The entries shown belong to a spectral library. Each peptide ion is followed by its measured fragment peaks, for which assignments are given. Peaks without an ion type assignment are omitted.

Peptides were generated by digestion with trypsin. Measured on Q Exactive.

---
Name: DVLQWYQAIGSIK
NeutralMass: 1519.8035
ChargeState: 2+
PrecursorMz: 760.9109
mass: [187.108, 215.103, 242.149, 404.250, 136.075, 101.070, 879.492, 1065.563, 147.113, 517.334, 588.373, 130.086, 716.430, 328.186, 292.128, 159.092, 363.163, 478.207, 350.149, 260.195]
rel_int: [100, 62, 39, 38, 27, 26, 26, 17, 16, 13, 9, 9, 9, 9, 8, 8, 7, 7, 6, 6]
ann: ["a2", "b2", "int(LQ)", "y4", "immonium Y", "immonium Q", "y8", "y9", "y1", "y5", "y6", "y1-NH3", "y7", "b3", "int(YQ)", "immonium W", "int(YQA)", "int(QWY)", "int(WY)", "y2"]
Match confidence: 0.99

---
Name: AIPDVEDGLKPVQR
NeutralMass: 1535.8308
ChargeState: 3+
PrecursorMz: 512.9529
mass: [499.301, 157.134, 175.120, 797.501, 912.532, 1041.576, 627.395, 1255.655, 1140.645, 312.157, 1352.723, 158.092, 185.129, 482.277, 441.201, 286.149, 250.154, 303.178, 556.230, 302.100, 101.072, 112.088]
rel_int: [100, 64, 51, 47, 39, 23, 22, 22, 19, 16, 13, 11, 10, 9, 8, 8, 6, 5, 5, 5, 4, 4]
ann: ["y4", "a2", "y1", "y7", "y8", "y9", "y5", "y11", "y10", "int(PDV)", "y12", "y1-NH3", "b2", "y4-NH3", "int(PDVE)", "y2-NH3", "y4++", "y2", "int(PDVED)", "int(EDG)", "immonium Q", "immonium R-NH3"]
Match confidence: 0.99

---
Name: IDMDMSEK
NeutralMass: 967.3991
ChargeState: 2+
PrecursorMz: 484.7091
mass: [147.113, 129.103, 363.188, 362.103, 201.124, 130.087, 855.326, 494.229, 740.295, 104.054, 276.156, 258.145, 609.259, 229.119, 332.165, 316.096, 102.056, 334.108, 476.218, 345.176, 837.313]
rel_int: [100, 95, 88, 82, 73, 60, 59, 58, 50, 48, 34, 31, 28, 27, 14, 12, 12, 9, 7, 7, 6]
ann: ["y1", "y1-H2O", "y3", "int(DMD)", "a2", "y1-NH3", "y7", "y4", "y6", "immonium M", "y2", "y2-H2O", "y5", "b2", "a3", "int(DMS-H2O)", "immonium E", "int(DMS)", "y4-H2O", "y3-H2O", "y7-H2O"]
Match confidence: 0.99

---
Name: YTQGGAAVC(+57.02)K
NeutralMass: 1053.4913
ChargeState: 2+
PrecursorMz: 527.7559
mass: [136.076, 307.144, 662.330, 237.124, 773.365, 406.213, 477.250, 257.125, 129.103, 147.113, 289.134, 186.088, 133.043, 605.308, 130.087, 247.109, 230.114, 260.107, 290.115, 265.118, 548.289, 790.391, 891.441, 212.104, 129.066, 314.148, 375.167]
rel_int: [100, 69, 32, 31, 21, 18, 18, 17, 13, 12, 10, 10, 8, 8, 8, 7, 6, 6, 5, 5, 4, 4, 4, 3, 3, 2, 2]
ann: ["immonium Y", "y2", "y7", "a2", "y8-NH3", "y3", "y4", "int(GGAA)", "y1-H2O", "y1", "y2-H2O", "int(QG)", "immonium C(cam)", "y6", "y1-NH3", "b2-H2O", "int(TQ)", "int(VC(+57.02))", "y2-NH3", "b2", "y5", "y8", "y9", "int(TQ-H2O)", "int(GA)", "int(QGGA)", "b3-H2O"]
Match confidence: 0.99